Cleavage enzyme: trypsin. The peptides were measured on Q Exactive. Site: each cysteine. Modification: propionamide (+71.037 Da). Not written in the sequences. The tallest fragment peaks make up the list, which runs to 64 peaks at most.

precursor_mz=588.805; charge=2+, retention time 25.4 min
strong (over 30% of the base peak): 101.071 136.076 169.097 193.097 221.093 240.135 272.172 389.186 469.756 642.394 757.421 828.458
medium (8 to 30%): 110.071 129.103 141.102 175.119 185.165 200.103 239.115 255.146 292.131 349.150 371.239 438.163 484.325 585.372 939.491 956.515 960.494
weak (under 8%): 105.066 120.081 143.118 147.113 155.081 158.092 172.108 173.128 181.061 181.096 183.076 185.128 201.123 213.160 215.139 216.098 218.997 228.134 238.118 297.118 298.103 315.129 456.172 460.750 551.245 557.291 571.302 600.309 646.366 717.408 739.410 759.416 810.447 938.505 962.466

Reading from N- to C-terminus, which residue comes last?
Arginine (R).

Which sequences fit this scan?
1. GYQADGTLVPR | very high

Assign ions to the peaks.
immonium Q	101.07
immonium Y	136.08
y1-NH3	158.09
QA-CO internal	172.11
y1	175.12
LV-CO internal	185.17
a2	193.10
QA internal	200.10
LV internal	213.16
TL internal	215.14
b2	221.09
y2-NH3	255.15
y2	272.17
YQ internal	292.13
QAD internal	315.13
b3	349.15
y3	371.24
y9-H2O 2+	469.76
y4	484.33
y5	585.37
y6	642.39
y7-H2O	739.41
y7	757.42
y8-H2O	810.45
y8	828.46
y9-H2O	938.51
y9-NH3	939.49
y9	956.52

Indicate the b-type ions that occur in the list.
b2 and b3.

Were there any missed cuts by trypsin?
None present.